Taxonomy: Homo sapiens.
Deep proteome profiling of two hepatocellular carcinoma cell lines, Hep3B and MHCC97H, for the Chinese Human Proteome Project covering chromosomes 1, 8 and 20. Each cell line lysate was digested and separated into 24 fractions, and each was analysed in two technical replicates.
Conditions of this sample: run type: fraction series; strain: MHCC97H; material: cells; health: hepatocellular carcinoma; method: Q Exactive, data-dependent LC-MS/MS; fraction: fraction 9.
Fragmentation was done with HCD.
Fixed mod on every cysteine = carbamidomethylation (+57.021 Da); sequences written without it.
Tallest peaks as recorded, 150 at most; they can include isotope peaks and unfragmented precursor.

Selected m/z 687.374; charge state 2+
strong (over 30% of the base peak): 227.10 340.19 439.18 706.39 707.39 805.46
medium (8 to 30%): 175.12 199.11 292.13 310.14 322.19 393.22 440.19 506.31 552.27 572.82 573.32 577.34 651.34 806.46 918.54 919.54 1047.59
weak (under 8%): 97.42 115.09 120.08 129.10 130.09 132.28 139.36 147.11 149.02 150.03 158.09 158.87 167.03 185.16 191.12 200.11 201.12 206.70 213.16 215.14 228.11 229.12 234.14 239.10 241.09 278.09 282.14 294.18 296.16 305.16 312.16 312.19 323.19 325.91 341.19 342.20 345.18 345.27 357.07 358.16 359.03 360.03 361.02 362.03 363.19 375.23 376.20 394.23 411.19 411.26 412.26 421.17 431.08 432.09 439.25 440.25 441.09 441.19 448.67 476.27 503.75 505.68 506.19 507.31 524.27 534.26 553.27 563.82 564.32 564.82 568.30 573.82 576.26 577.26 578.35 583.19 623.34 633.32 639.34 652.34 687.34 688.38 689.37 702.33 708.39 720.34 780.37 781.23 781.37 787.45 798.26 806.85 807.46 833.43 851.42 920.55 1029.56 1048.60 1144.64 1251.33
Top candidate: QTPELVEALAFR
Assignment confidence: high
Other contenders: nothing close
Chemical formula: C62H100N16O19 | Calculated monoisotopic mass: 1372.7351 Da | Protein match: Constitutive coactivator of PPAR-gamma-like protein 1 (FAM120A, Q9NZB2) | Residues whose order the peaks leave open: none
Assignments:
120.08 immonium F
158.09 y1-NH3
175.12 y1
185.16 internal LV-CO
199.11 internal TP
200.11 internal TP isotope
201.12 internal VE-CO
213.16 internal LV
227.10 internal PE
228.11 internal PE isotope
229.12 internal VE
305.16 y2-NH3
310.14 b3-NH3
322.19 y2
323.19 y2 isotope
340.19 internal PEL
341.19 internal PEL isotope
342.20 internal ELV
376.20 y3-NH3
393.22 y3
394.23 y3 isotope
439.18 b4-NH3
439.25 internal PELV
440.19 b4-NH3 isotope
441.19 b4-NH3 2nd isotope
506.31 y4
552.27 b5-NH3
553.27 b5-NH3 isotope
563.82 y10-H2O(2+)
564.32 y10-H2O(2+) isotope
568.30 internal PELVE
572.82 y10(2+)
573.32 y10(2+) isotope
573.82 y10(2+) 2nd isotope
577.34 y5
578.35 y5 isotope
623.34 y11(2+)
639.34 internal PELVEA
651.34 b6-NH3
652.34 b6-NH3 isotope
706.39 y6
707.39 y6 isotope
708.39 y6 2nd isotope
780.37 b7-NH3
781.37 b7-NH3 isotope
787.45 y7-H2O
805.46 y7
806.46 y7 isotope
807.46 y7 2nd isotope
918.54 y8
919.54 y8 isotope
920.55 y8 2nd isotope
1029.56 y9-H2O
1047.59 y9
1048.60 y9 isotope
1144.64 y10